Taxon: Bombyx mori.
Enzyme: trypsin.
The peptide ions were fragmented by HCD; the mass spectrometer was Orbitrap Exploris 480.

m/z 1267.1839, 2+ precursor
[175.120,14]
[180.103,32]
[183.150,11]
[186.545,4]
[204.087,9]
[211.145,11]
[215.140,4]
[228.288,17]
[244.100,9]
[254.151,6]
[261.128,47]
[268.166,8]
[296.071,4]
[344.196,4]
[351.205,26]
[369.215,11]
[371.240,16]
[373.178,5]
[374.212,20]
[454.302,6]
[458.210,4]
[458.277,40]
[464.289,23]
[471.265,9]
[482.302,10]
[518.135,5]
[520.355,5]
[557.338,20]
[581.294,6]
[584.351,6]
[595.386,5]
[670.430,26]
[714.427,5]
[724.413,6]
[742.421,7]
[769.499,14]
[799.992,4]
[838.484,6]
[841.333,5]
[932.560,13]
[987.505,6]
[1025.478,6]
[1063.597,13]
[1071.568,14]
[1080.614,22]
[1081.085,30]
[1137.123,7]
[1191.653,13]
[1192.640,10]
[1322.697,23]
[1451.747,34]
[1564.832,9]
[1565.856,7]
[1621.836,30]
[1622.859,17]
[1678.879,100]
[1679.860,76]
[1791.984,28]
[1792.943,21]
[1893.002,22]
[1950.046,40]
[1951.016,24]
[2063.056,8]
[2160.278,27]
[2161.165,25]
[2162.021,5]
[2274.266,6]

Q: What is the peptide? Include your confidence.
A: LM[+15.9949]LPLGTIGGLEMQMYVIVSPVR
Match probability: 0.99
Competing matches: -

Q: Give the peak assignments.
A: y1+ +R (175.120), y3+ +PV (371.240), y4+ +S (458.277), y5+ +V (557.338), y6+ +I (670.430), y7+ +V (769.499), y8+ +Y (932.560), y9+ +M (1063.597), y10+ +Q (1191.653), y11+ +M (1322.697), y12+ +E (1451.747), y13+ +L (1564.832), y14+ +G (1621.836), y15+ +G (1678.879), y16+ +I (1791.984), y17+ +T (1893.002), y18+ +G (1950.046), y21++ +LPL (1137.123), b2+ +LM[+15.9949] (261.128), b3+ +L (374.212), b4+ +P (471.265), b5+ +L (584.351), b7+ +GT (742.421), y20-H2O++ (1071.568), b5-CH4SO+ (520.355), b7-H2O+ (724.413), a7+ (714.427), int. LP-CO (183.150), int. LP (211.145), int. TI (215.140), int. PLG (268.166), int. PLGT (369.215), int. PLGTI (482.302)

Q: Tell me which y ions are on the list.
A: y1, y3, y4, y5, y6, y7, y8, y9, y10, y11, y12, y13, y14, y15, y16, y17, y18 and y21.

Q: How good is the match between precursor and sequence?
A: The theoretical m/z is 1267.1832, which gives an error of +0.6 ppm.